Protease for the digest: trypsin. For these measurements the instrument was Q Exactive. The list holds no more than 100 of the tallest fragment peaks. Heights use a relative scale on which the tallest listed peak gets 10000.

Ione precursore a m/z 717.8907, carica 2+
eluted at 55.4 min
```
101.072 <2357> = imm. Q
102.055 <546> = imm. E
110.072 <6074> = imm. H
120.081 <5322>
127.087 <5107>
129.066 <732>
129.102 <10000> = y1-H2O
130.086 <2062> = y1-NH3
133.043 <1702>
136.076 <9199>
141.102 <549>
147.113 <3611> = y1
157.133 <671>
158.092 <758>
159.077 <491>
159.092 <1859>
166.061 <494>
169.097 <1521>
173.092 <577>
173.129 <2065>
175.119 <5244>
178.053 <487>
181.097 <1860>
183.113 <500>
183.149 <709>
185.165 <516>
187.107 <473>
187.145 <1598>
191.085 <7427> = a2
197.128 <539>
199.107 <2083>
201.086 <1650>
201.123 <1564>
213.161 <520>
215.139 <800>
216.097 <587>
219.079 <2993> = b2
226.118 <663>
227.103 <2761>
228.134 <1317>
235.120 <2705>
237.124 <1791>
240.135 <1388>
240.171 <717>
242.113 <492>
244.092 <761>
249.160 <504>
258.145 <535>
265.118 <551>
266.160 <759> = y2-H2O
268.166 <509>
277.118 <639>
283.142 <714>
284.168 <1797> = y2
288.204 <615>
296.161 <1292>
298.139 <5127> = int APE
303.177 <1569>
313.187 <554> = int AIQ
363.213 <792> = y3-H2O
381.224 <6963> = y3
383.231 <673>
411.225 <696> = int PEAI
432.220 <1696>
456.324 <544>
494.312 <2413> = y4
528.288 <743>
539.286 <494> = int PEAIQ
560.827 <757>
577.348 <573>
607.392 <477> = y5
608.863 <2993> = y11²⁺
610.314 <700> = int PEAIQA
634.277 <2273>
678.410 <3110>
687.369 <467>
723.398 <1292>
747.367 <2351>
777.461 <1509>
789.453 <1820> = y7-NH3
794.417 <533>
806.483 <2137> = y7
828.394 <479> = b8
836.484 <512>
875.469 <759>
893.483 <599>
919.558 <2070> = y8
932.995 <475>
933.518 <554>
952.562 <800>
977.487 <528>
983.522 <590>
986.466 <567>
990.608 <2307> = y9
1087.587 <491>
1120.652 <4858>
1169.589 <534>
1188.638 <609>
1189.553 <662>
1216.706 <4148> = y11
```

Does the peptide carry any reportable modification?
Yes, it has oxidation on M1.

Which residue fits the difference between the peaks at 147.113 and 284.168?
Here the gap is 137.055, a match for histidine (H) with its residue mass of 137.059.

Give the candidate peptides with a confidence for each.
#1 M[Oxidation]APEAIQAILPHK | almost certain

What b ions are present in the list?
b2 and b8.